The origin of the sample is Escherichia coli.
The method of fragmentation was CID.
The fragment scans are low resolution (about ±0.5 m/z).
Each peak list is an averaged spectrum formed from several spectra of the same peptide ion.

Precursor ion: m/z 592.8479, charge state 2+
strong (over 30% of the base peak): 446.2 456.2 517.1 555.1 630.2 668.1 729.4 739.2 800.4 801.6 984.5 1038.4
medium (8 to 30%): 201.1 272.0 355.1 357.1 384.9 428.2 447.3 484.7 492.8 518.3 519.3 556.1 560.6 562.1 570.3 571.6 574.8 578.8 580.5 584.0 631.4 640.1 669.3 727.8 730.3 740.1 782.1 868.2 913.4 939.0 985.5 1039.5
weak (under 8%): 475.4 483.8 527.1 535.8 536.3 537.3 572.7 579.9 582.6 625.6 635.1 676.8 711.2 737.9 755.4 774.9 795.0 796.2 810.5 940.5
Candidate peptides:
* AEALAVIAEAVK [0.99]
Mods: none | Elemental formula: C53H93N13O17 | Theoretical neutral mass: 1183.6812 Da | Bonds covered: 9 of 11 | Species: Escherichia coli
Peak annotations:
ion	m/z
y4	446.2
y5	517.1
y6	630.2
y7	729.4
y8	800.4
y9	913.4
y10	984.5
y10^2+	492.8
b2	201.1
b3	272.0
b4	384.9
b5	456.2
b6	555.1
b7	668.1
b8	739.2
b9	868.2
b11	1038.4
y10-H2O^2+	483.8
b6-H2O	537.3
a4	357.1
a6	527.1
a5 or y4-H2O	428.2
precursor-H2O^2+	584.0
y4 iso1	447.3
b6 iso1	556.1
y7 iso1	730.3
b8 iso1	740.1
y8 iso1	801.6
y10 iso1	985.5
b11 iso1	1039.5